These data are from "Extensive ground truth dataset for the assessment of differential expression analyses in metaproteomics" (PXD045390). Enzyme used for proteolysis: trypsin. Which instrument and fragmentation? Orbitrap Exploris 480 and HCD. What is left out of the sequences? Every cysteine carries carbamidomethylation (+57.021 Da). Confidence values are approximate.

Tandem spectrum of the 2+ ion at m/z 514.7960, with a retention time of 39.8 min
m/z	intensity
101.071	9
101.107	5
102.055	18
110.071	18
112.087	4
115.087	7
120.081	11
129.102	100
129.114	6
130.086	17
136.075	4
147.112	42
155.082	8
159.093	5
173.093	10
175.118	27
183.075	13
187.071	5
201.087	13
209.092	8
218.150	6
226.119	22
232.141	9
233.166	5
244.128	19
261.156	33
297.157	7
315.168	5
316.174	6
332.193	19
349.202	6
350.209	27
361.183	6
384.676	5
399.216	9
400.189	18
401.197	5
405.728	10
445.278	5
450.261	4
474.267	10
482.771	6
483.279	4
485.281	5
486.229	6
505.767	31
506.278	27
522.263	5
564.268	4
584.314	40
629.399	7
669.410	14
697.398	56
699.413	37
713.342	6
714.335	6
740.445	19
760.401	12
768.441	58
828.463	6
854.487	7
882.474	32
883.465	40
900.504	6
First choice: RGADIALANK, firm, 99%
PTMs: none
Elemental formula: C43H77N15O14
Precursor mass error: +0.0 ppm
Bond coverage: 5 of 9
Order not shown by the fragments: R1-D4, I5-A6
Peak labels: 101.107: imm(K); 112.087: imm(R-NH3); 129.102: y1-H2O; 129.114: a1; 130.086: y1-NH3; 147.112: y1; 244.128: y2-NH3; 261.156: y2; 315.168: y3-NH3; 332.193: y3; 349.202: b7++; 400.189: b4; 445.278: y4; 506.278: p-NH3++; 584.314: b6; 629.399: y6; 697.398: b7; 740.445: a8; 768.441: b8; 854.487: y9-H2O; 882.474: b9